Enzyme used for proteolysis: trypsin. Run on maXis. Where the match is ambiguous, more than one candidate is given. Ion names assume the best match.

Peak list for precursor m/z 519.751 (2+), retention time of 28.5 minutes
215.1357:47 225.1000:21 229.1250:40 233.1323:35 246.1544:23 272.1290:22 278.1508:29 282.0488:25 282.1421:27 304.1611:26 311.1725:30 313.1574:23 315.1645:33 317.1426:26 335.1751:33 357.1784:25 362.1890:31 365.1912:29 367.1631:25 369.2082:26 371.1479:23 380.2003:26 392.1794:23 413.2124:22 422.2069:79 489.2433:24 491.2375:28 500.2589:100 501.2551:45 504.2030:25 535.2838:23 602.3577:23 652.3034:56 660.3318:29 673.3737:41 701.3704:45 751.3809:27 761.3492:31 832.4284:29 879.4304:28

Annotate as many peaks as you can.
a2 (233.1323), y2 (278.1508), y3 (335.1751), y4 (422.2069), b4 (504.2030), y5 (535.2838), b7 (761.3492)

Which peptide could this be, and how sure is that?
M[+15.9949]LQDISGMK
Assignment confidence: 99%
Other candidates: -

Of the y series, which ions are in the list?
y2, y3, y4 and y5.